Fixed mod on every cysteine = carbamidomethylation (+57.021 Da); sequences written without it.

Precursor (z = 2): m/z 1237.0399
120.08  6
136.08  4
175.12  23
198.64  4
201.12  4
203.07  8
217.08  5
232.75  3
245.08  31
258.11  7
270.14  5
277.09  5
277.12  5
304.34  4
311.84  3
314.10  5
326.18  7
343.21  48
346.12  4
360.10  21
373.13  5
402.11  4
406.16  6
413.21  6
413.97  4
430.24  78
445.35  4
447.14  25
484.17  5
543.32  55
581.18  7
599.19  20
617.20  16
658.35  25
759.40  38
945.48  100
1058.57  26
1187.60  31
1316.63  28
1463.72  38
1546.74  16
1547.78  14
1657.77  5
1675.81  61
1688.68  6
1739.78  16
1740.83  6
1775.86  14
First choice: DEDSSTVEM(+15.99)FEEIWTDISPAR [near certain]
PTMs: oxidation on M9
Elemental formula: C105H157N25O42S
Theoretical neutral mass: 2472.0639 Da
Explained intensity: 77%
Bonds covered: 13 of 20
Stretches of unproven order: D1-E2, S5-M9, F10-E11, P19-A20
Annotation:
imm. F 120.08
y1 175.12
internal TV 201.12
internal DS 203.07
a2 217.08
b2 245.08
internal EM(+15.99) 277.09
internal FE 277.12
y3-NH3 326.18
y3 343.21
b3 360.10
internal FEE 406.16
y4-NH3 413.21
y4 430.24
b4 447.14
y5 543.32
b6-H2O 617.20
y6 658.35
y7 759.40
y8 945.48
y9 1058.57
y10 1187.60
y12 1463.72
y14-CH4SO 1675.81

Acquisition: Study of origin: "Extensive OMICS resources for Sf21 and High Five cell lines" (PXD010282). Species listed for the study: Spodoptera frugiperda and Trichoplusia ni. Peptides were generated by digestion with trypsin. Note that fragments of known charge are reported as if singly charged.